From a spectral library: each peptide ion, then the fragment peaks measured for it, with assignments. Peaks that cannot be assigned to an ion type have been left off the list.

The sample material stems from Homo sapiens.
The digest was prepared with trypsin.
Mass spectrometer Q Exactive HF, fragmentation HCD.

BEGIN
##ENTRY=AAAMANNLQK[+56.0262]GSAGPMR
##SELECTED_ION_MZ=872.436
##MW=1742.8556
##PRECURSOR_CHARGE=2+
143.0820 ... 16 <b2>
175.0910 ... 8 <int AM-CO>
175.1198 ... 25 <y1>
203.0861 ... 11 <int AM>
214.1200 ... 64 <b3>
274.1220 ... 12 <int AAM>
345.1616 ... 23 <b4>
403.2165 ... 17 <y3>
460.2332 ... 39 <y4>
531.2738 ... 20 <y5>
618.3090 ... 15 <y6>
627.2686 ... 21 <b7-NH3>
675.3279 ... 100 <y7>
740.3458 ... 10 <b8-NH3>
859.4506 ... 79 <y8>
970.4872 ... 20 <y9-NH3>
987.5043 ... 70 <y9>
1100.5902 ... 50 <y10>
1214.6470 ... 41 <y11>
1311.6399 ... 14 <y12-NH3>
1328.6842 ... 63 <y12>
1399.7240 ... 52 <y13>
END
ID confidence: 0.90

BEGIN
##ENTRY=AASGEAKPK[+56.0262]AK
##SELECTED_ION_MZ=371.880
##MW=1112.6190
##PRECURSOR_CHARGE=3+
84.0449 ... 6 <imm E-H2O>
84.0816 ... 40 <imm K-NH3>
102.0556 ... 14 <imm E>
115.0871 ... 100 <a2>
117.0667 ... 8 <int SG-CO>
129.1027 ... 82 <y1-H2O>
130.0872 ... 11 <y1-NH3>
131.0815 ... 6 <int AS-CO>
143.0818 ... 43 <b2>
145.0611 ... 19 <int SG>
147.1131 ... 30 <y1>
159.0766 ... 10 <int AS>
187.0721 ... 9 <int GE>
200.1396 ... 18 <y2-H2O>
201.0869 ... 4 <int EA>
201.1230 ... 5 <y2-NH3>
218.1499 ... 10 <y2>
256.1649 ... 4 <int K[+56.0262]A>
258.1083 ... 4 <int GEA>
274.1035 ... 20 <int SGE>
282.1816 ... 15 <int PK[+56.0262]>
345.1421 ... 13 <int ASGE>
349.7349 ... 7 <y6(2+)>
353.2186 ... 12 <int PK[+56.0262]A>
402.2703 ... 7 <y3>
405.2490 ... 15 <y7-H2O(2+)>
414.2533 ... 7 <y7(2+)>
442.7643 ... 33 <y8(2+)>
477.2787 ... 7 <y9-H2O(2+)>
481.3150 ... 6 <y4-H2O>
486.2802 ... 85 <y9(2+)>
499.3246 ... 96 <y4>
512.7939 ... 13 <y10-H2O(2+)>
521.7984 ... 33 <y10(2+)>
627.4185 ... 17 <y5>
698.4562 ... 29 <y6>
827.5012 ... 6 <y7>
884.5167 ... 8 <y8>
END
ID confidence: 0.90

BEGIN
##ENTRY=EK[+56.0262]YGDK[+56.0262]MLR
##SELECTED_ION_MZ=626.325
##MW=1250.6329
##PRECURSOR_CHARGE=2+
102.0555 ... 7 <a1>
104.0532 ... 3 <imm M>
136.0760 ... 52 <imm Y>
175.1194 ... 26 <y1>
217.1371 ... 7 <int ML-CO>
245.1316 ... 3 <int ML>
288.2033 ... 7 <y2>
296.1608 ... 61 <b2-H2O>
314.1715 ... 17 <b2>
357.1752 ... 7 <int GDK[+56.0262]>
419.2442 ... 10 <y3>
459.2238 ... 7 <b3-H2O>
469.7436 ... 6 <y7(2+)>
477.2357 ... 3 <b3>
561.8079 ... 3 <y8(2+)>
603.3668 ... 21 <y4>
718.3958 ... 9 <y5>
775.4144 ... 69 <y6>
921.4557 ... 4 <y7-NH3>
938.4790 ... 100 <y7>
END
ID confidence: 0.90